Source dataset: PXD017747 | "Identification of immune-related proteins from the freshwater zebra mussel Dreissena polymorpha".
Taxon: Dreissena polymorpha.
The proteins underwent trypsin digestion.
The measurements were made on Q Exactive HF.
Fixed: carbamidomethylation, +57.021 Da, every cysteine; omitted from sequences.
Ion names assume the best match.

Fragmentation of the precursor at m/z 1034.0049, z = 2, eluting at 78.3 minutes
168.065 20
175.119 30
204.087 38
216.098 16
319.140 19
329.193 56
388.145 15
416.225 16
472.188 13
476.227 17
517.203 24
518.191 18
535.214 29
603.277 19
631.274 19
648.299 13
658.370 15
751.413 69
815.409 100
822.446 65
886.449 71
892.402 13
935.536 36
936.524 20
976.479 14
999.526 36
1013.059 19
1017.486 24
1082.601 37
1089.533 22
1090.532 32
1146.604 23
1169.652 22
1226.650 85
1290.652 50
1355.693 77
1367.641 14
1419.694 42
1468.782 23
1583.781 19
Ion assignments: y1+ +R at 175.119; y3+ +PG at 329.193; y4+ +M(+15.99) at 476.227; y7+ +PEL at 815.409; y8+ +A at 886.449; y9+ +I at 999.526; y10+ +F at 1146.604; y12+ +GS at 1290.652; y13+ +E at 1419.694; b3+ +FGN at 319.140; b5+ +TD at 535.214; b6+ +I at 648.299; y7-CH4SO+ at 751.413; y8-CH4SO+ at 822.446; y9-CH4SO+ at 935.536; y10-CH4SO+ at 1082.601; y12-CH4SO+ at 1226.650; y13-CH4SO+ at 1355.693; y14-CH4SO+ at 1468.782; b5-H2O+ at 517.203; b5-NH3+ at 518.191; b6-NH3+ at 631.274; internal-NT at 216.098; internal-GNTD at 388.145
Likeliest peptide: FGNTDIEGSFIAPELM(+15.99)PGR, 90%
Molecular formula: C91H139N23O30S; Theoretical neutral mass: 2065.9779 Da; Share of listed intensity explained: 75%; Cleavages seen: 11 of 18; Protein: Carboxypeptidase regulatory-like domain-containing protein (DPMN_005284, A0A9D4MSY7); Taxon: Dreissena polymorpha; Neutral mass: 2065.995 Da; Order not fixed by the main ion series: F1-N3, T4-D5, G8-S9, P13-L15, P17-G18